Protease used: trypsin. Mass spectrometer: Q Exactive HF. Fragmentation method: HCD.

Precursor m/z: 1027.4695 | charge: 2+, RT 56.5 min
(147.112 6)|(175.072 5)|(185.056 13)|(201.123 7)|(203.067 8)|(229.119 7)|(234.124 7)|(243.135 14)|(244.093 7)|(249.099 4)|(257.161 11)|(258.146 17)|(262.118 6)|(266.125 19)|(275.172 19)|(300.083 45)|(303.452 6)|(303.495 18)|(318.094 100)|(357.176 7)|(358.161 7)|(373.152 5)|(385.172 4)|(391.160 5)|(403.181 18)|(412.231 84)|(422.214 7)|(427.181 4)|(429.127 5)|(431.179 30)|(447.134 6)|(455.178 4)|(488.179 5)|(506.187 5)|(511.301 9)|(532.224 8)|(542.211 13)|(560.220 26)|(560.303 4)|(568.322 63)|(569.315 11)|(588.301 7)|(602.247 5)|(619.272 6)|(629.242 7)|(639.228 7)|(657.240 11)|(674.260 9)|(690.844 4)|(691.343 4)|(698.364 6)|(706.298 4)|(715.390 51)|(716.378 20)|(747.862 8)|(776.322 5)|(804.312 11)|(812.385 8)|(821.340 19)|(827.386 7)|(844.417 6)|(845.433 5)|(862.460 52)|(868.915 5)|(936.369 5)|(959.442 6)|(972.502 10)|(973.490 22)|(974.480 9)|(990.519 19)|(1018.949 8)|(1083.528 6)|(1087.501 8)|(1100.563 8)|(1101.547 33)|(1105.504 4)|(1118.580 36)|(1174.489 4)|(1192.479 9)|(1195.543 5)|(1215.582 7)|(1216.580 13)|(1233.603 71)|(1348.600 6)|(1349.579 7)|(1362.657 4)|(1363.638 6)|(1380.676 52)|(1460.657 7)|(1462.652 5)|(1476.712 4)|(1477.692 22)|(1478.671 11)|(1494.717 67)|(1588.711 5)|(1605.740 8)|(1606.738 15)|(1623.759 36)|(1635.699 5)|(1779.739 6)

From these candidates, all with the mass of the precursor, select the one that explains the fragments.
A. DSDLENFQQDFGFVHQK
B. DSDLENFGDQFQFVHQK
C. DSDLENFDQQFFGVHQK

(C)

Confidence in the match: 0.99
Labelled peaks: 147.11 = y1; 175.07 = a2; 185.06 = b2-H2O; 201.12 = internal-DL-CO; 203.07 = b2; 229.12 = internal-DL; 234.12 = internal-NF-CO; 243.14 = internal-LE; 244.09 = internal-EN; 257.16 = y2-H2O; 258.15 = y2-NH3; 262.12 = internal-NF; 266.13 = internal-HQ; 275.17 = y2; 300.08 = b3-H2O; 318.09 = b3; 357.18 = internal-LEN; 358.16 = internal-DLE; 373.15 = internal-ENF-H2O; 391.16 = internal-ENF; 403.18 = a4; 412.23 = y3; 422.21 = internal-GVHQ; 431.18 = b4; 506.19 = internal-ENFD; 511.30 = y4; 532.22 = a5; 542.21 = b5-H2O; 560.22 = b5; 568.32 = y5; 657.24 = b6-NH3; 674.26 = b6; 690.84 = y11++; 691.34 = y11++ M+1; 698.36 = y6-NH3; 715.39 = y6; 747.86 = y12++; 804.31 = b7-NH3; 812.39 = y13++; 821.34 = b7; 845.43 = y7-NH3; 862.46 = y7; 936.37 = b8; 973.49 = y8-NH3; 990.52 = y8; 1018.95 = parent-NH3++; 1101.55 = y9-NH3; 1118.58 = y9; 1192.48 = b10; 1215.58 = y10-H2O; 1216.58 = y10-NH3; 1233.60 = y10; 1362.66 = y11-H2O; 1363.64 = y11-NH3; 1380.68 = y11; 1476.71 = y12-H2O; 1477.69 = y12-NH3; 1494.72 = y12; 1605.74 = y13-H2O; 1606.74 = y13-NH3; 1623.76 = y13